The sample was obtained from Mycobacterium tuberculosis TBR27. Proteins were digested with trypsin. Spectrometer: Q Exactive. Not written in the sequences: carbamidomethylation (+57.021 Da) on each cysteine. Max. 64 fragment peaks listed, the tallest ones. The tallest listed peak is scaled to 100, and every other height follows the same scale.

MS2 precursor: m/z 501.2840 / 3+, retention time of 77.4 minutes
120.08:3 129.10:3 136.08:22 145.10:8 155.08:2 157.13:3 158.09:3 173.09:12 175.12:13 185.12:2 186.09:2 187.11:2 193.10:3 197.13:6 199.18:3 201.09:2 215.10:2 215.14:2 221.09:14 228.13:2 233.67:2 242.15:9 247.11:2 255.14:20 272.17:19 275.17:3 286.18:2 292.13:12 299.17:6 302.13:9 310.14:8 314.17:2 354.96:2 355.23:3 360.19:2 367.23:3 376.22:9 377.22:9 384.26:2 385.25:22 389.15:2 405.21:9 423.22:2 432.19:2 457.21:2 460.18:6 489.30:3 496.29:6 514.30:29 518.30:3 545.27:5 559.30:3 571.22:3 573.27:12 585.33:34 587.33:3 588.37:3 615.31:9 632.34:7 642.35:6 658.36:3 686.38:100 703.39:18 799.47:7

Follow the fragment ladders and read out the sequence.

The neutral mass calculated from the precursor m/z 501.2840 and charge 3+ is 1500.830 Da.

y ladder as read from the C-terminus, with water plus a proton (19.018) as the base:
y1 175.12: +156.10 = R
y2 272.17: +97.05 = P
y3 385.25: +113.08 = L/I
y4 514.30: +129.05 = E
y5 585.33: +71.03 = A
y6 686.38: +101.05 = T
y7 799.47: +113.09 = L/I
End of the y ladder to MH+: 702.37 = an open gap

The b ions, taken from the N-terminus, build up from a proton (1.007):
b2 221.09: +220.08 = a gap that could be G + Y
b3 292.13: +71.04 = A
b4 405.21: +113.08 = L/I
b5 518.30: +113.09 = L/I
b6 632.34: +114.04 = N
b7 703.39: +71.05 = A

Combined: {220.08}ALLNALTAELPR. These steps give only the mass of each gap. I and L are not distinguished.

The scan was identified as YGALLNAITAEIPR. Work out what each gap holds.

- YG: calculated 220.085, observed 220.08
Total: 1500.830 Da calculated, 1500.830 Da from the precursor.

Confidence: 0.99
Ion assignments: 136.08 (imm. Y) | 145.10 (int TA-CO) | 155.08 (int TA-H2O) | 158.09 (y1-NH3) | 173.09 (int TA) | 175.12 (y1) | 186.09 (int NA) | 193.10 (a2) | 197.13 (int IT-H2O) | 201.09 (int AE) | 215.14 (int IT) | 221.09 (b2) | 228.13 (int LN) | 242.15 (int GAL) | 255.14 (y2-NH3) | 272.17 (y2) | 286.18 (int AIT) | 292.13 (b3) | 299.17 (int LNA) | 302.13 (int TAE) | 314.17 (int AEI) | 355.23 (int GALL) | 377.22 (a4) | 385.25 (y3) | 405.21 (b4) | 496.29 (y4-H2O) | 514.30 (y4) | 518.30 (b5) | 585.33 (y5) | 615.31 (b6-NH3) | 632.34 (b6) | 686.38 (y6) | 703.39 (b7) | 799.47 (y7)